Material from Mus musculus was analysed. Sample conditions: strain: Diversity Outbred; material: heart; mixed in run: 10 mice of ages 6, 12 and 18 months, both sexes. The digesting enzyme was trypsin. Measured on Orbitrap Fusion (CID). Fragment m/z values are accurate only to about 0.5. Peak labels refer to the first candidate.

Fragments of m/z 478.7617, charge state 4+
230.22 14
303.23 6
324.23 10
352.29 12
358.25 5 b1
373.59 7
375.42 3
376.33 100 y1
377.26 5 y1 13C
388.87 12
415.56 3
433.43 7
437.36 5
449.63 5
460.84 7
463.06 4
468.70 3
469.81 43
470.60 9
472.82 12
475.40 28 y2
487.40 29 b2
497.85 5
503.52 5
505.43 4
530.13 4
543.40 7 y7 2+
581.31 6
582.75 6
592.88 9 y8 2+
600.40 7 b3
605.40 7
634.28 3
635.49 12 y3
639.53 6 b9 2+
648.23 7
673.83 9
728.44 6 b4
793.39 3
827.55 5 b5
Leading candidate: (+229.16)-QELQVIADLC(+57.02)VK(+229.16), carrying a calcium ion in place of two protons (+37.947 Da) at an undetermined site 0.90
Protein: Kynurenine--oxoglutarate transaminase 3 (Kyat3, Q71RI9)
Protein's organism: Mus musculus
Measured neutral mass: 1911.018 Da